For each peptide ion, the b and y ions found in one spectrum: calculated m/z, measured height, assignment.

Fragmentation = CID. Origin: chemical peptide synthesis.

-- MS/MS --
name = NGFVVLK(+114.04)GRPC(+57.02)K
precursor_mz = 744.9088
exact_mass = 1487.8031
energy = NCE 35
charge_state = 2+
617.32:999 = y5;972.54:849 = y7;687.89:789 = y11²⁺;1085.62:719 = b9
859.46:699 = y6;319.14:609 = b3;1071.61:589 = y8;404.20:470 = y3
585.84:350 = y9²⁺;418.21:290 = b4;1170.68:240 = y9;872.50:230 = b7
517.28:170 = b5;659.38:170 = y10²⁺;536.31:140 = y8²⁺;560.30:140 = y4
671.86:130 = b11²⁺;486.77:110 = y7²⁺;630.36:110 = b6;430.23:50 = y6²⁺
543.31:50 = b9²⁺;929.52:50 = b8;307.14:40 = y2;436.75:30 = b7²⁺
1342.70:30 = b11;465.26:20 = b8²⁺

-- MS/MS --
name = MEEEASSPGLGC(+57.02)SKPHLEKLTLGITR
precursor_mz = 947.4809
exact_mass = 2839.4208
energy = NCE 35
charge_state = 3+
1039.08:999 = y19²⁺;1126.11:350 = y21²⁺;1082.60:330 = y20²⁺;1161.63:230 = y22²⁺
905.50:200 = y16²⁺;861.33:120 = b8;689.41:110 = y12²⁺;1290.68:100 = y24²⁺
1030.63:80 = y9;1031.44:70 = b10;660.40:60 = y6;876.99:60 = y15²⁺
1377.82:60 = y12;764.28:50 = b7;773.49:50 = y7;901.58:50 = y8
990.56:50 = y18²⁺;1226.15:50 = y23²⁺;519.18:40 = b4;677.24:40 = b6
1034.48:40 = b19²⁺;1143.71:40 = y10;330.71:30 = y6²⁺;390.13:30 = b3
446.27:30 = y4;590.21:30 = b5;753.46:30 = y13²⁺;970.43:30 = b18²⁺
1283.14:30 = b24²⁺;559.36:20 = y5;572.36:20 = y10²⁺;640.89:20 = y11²⁺
780.84:20 = b15²⁺;849.37:20 = b16²⁺;918.35:20 = b9;1141.54:20 = b21²⁺
1280.77:20 = y11;1463.61:20 = b14;389.25:10 = y3;1198.09:10 = b22²⁺
1333.66:10 = b25²⁺

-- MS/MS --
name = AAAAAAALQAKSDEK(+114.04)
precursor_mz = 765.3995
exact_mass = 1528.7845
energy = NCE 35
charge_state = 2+
791.39:999 = y6;1032.53:859 = y8;919.45:779 = y7;720.35:769 = y5
1269.64:689 = b14;498.27:629 = b7;611.35:589 = b8;1103.57:579 = y9
810.45:549 = b10;1140.60:519 = b13;427.23:460 = b6;1174.61:460 = y10
592.26:410 = y4;739.41:370 = b9;356.19:330 = b5;261.16:310 = y1
694.36:190 = y13²⁺;390.20:160 = y2;658.84:160 = y12²⁺;1025.57:150 = b12
1245.64:150 = y11;285.16:140 = b4;623.33:140 = y11²⁺;938.54:130 = b11
469.77:120 = b11²⁺;505.23:110 = y3;587.81:50 = y10²⁺;552.29:30 = y9²⁺
729.88:30 = y14²⁺;460.23:20 = y7²⁺;513.29:20 = b12²⁺;570.80:20 = b13²⁺
1316.68:20 = y12;516.77:10 = y8²⁺

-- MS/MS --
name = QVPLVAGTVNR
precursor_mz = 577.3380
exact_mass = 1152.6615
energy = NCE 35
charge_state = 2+
463.77:999 = y9²⁺;926.54:829 = y9;617.34:410 = y6;546.30:300 = y5
228.13:170 = b2;716.40:110 = y7;537.34:70 = b5;608.38:60 = b6
489.28:40 = y4;289.16:30 = y2;388.23:30 = y3;438.27:20 = b4
513.31:20 = y10²⁺;829.49:20 = y8;175.12:10 = y1

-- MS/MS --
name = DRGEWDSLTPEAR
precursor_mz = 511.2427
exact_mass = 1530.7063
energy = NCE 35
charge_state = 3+
530.74:999 = b9²⁺;472.25:775 = y4;573.30:449 = y5;480.21:398 = b8²⁺
236.63:143 = y4²⁺;287.15:122 = y5²⁺;759.31:122 = b6;423.67:71 = b7²⁺
959.42:71 = b8;846.34:61 = b7;1060.47:61 = b9;246.16:51 = y2
458.20:41 = b4;375.20:31 = y3;380.16:31 = b6²⁺;686.38:31 = y6
343.70:20 = y6²⁺;387.21:20 = y7²⁺;644.28:20 = b5;322.64:10 = b5²⁺
679.30:10 = b12²⁺;773.42:10 = y7

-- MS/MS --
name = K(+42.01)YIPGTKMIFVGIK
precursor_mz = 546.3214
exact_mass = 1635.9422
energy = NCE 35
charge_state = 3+
595.85:999 = y11²⁺;652.39:729 = y12²⁺;447.26:519 = b3;334.18:460 = b2
733.93:400 = y13²⁺;807.48:340 = y7;676.44:270 = y6;563.36:250 = y5
702.38:110 = b6;317.22:70 = y3;481.26:70 = b8²⁺;468.29:60 = y8²⁺
404.24:50 = y7²⁺;416.29:50 = y4;537.80:50 = b9²⁺;830.48:50 = b7
518.81:40 = y9²⁺;689.38:40 = b12²⁺;961.52:30 = b8;601.33:20 = b5
611.34:20 = b10²⁺;935.57:20 = y8;1190.70:20 = y11;260.20:10 = y2
660.87:10 = b11²⁺

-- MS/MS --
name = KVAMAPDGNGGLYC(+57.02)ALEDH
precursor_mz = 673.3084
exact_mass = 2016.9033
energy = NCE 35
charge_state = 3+
907.36:999 = y7;744.30:909 = y6;584.27:719 = y5;454.18:669 = y7²⁺
556.28:659 = b12²⁺;809.89:609 = b16²⁺;501.29:410 = b5;637.81:360 = b13²⁺
400.15:350 = y3;759.32:320 = y14²⁺;513.23:260 = y4;430.25:250 = b4
717.83:250 = b14²⁺;794.84:240 = y15²⁺;1111.56:240 = b12;753.35:220 = b15²⁺
471.23:190 = b10²⁺;874.41:190 = b17²⁺;539.24:130 = y9²⁺;372.65:120 = y6²⁺
567.75:120 = y10²⁺;624.77:120 = y11²⁺;713.37:120 = b7;931.92:120 = b18²⁺
998.47:120 = b11;510.73:110 = y8²⁺;499.74:100 = b11²⁺;884.43:100 = b9
653.28:90 = y12²⁺;271.10:80 = y2;598.34:80 = b6;1020.45:80 = y8
1077.47:80 = y9;860.36:70 = y16²⁺;941.45:60 = b10;945.41:60 = y18²⁺
895.88:50 = y17²⁺;1274.62:50 = b13;442.72:40 = b9²⁺;1134.49:40 = y10
299.21:30 = b3;357.19:30 = b7²⁺;710.79:30 = y13²⁺;770.39:30 = b8
228.17:20 = b2;257.12:20 = y4²⁺;385.70:20 = b8²⁺;251.15:10 = b5²⁺
292.64:10 = y5²⁺

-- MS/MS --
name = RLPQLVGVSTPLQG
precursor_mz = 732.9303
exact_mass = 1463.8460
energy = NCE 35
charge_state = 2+
695.41:999 = b13²⁺;1051.63:949 = b10;707.46:709 = b6;758.40:589 = y8
414.23:519 = y4;863.55:400 = b8;602.31:260 = y6;701.38:250 = y7
631.39:160 = b12²⁺;1261.76:150 = b12;1195.67:130 = y12;515.28:120 = y5
608.39:120 = b5;857.47:110 = y9;950.58:100 = b9;764.48:70 = b7
495.30:60 = b4;270.19:50 = b2;526.32:40 = b10²⁺;970.56:40 = y10
317.18:30 = y3;574.84:30 = b11²⁺;382.74:20 = b7²⁺;432.28:20 = b8²⁺
1148.68:20 = b11;367.25:10 = b3;475.79:10 = b9²⁺

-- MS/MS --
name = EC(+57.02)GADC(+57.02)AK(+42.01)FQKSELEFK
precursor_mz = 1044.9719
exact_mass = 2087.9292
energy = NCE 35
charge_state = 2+
778.89:999 = y12²⁺;1155.60:460 = y9;900.44:330 = y15²⁺;752.38:320 = y6
980.45:320 = y16²⁺;880.48:270 = y7;1325.71:230 = y10;971.92:220 = b16²⁺
1008.54:200 = y8;1556.78:200 = y12;836.41:190 = y13²⁺;536.31:180 = y4
833.86:180 = b14²⁺;1396.75:140 = y11;1795.76:140 = b15;898.38:130 = b15²⁺
1553.64:120 = b13;934.34:110 = b8;871.92:100 = y14²⁺;764.23:90 = b7
665.35:80 = y5;533.17:70 = b5;1081.41:70 = b9;1666.72:70 = b14
1209.47:60 = b10;423.22:50 = y3;698.88:50 = y11²⁺;1337.56:50 = b11
1671.80:40 = y13;294.18:30 = y2;669.28:30 = b11²⁺;693.20:30 = b6
1424.59:30 = b12;504.77:20 = y8²⁺;541.21:20 = b9²⁺;663.36:20 = y10²⁺
1742.84:20 = y14;1799.86:20 = y15;1942.83:20 = b16;347.10:10 = b3
418.14:10 = b4;777.32:10 = b13²⁺

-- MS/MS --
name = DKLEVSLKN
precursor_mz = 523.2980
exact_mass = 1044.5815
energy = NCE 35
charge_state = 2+
802.47:999 = y7;465.78:721 = y8²⁺;785.44:694 = b7;461.27:583 = y4
689.38:583 = y6;913.54:555 = b8;261.16:472 = y2;486.26:416 = b4
585.32:361 = b5;560.34:333 = y5;457.27:305 = b8²⁺;244.13:222 = b2
357.21:222 = b3;672.36:222 = b6;345.20:194 = y6²⁺;374.24:83 = y3
231.14:55 = y4²⁺;393.22:55 = b7²⁺;401.74:55 = y7²⁺

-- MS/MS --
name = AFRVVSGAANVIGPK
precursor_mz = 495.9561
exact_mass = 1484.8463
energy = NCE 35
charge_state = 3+
627.38:999 = y6;536.80:959 = b11²⁺;414.27:799 = y4;698.42:769 = y7
301.19:719 = y3;430.24:609 = b9²⁺;394.72:470 = b8²⁺;457.26:430 = y10²⁺
573.35:380 = b5;349.71:360 = y7²⁺;593.34:340 = b12²⁺;788.44:320 = b8
385.23:300 = y8²⁺;513.34:300 = y5;487.26:260 = b10²⁺;660.38:250 = b6
717.40:150 = b7;287.18:140 = b5²⁺;621.85:130 = b13²⁺;913.51:120 = y10
330.70:100 = b6²⁺;474.28:100 = b4;634.38:90 = y13²⁺;826.48:90 = y9
314.19:80 = y6²⁺;359.21:80 = b7²⁺;769.46:80 = y8;859.48:70 = b9
244.17:60 = y2;973.52:50 = b10;375.21:40 = b3;1072.59:40 = b11
219.11:20 = b2;670.38:20 = b14²⁺;707.91:20 = y14²⁺;257.17:10 = y5²⁺
506.79:10 = y11²⁺

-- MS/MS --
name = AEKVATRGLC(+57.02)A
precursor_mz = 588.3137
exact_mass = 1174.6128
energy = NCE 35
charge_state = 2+
748.38:999 = y7;847.45:679 = y8;543.79:559 = b10²⁺;488.27:519 = y9²⁺
428.25:410 = b4;926.54:270 = b9;677.34:260 = y6;552.80:230 = y10²⁺
499.29:140 = b5;250.09:130 = y2;756.44:100 = b7;329.18:90 = b3
576.29:70 = y5;975.54:60 = y9;463.77:40 = b9²⁺;201.09:30 = b2
420.19:20 = y4;600.34:20 = b6;813.46:20 = b8

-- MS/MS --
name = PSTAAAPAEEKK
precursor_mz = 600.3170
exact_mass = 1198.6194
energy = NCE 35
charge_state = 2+
701.38:999 = y6;499.25:789 = b6;772.42:669 = y7;843.46:559 = y8
508.27:300 = y10²⁺;914.49:280 = y9;1015.54:210 = y10;551.79:180 = y11²⁺
428.21:150 = b5;925.43:150 = b10;1053.52:110 = b11;275.21:90 = y2
357.18:90 = b4;404.25:70 = y3;796.38:70 = b9;386.71:60 = y7²⁺
1102.57:60 = y11;286.14:50 = b3;422.23:50 = y8²⁺;457.75:50 = y9²⁺
533.29:50 = y4;351.20:30 = y6²⁺;527.26:30 = b11²⁺;185.09:20 = b2
667.34:20 = b8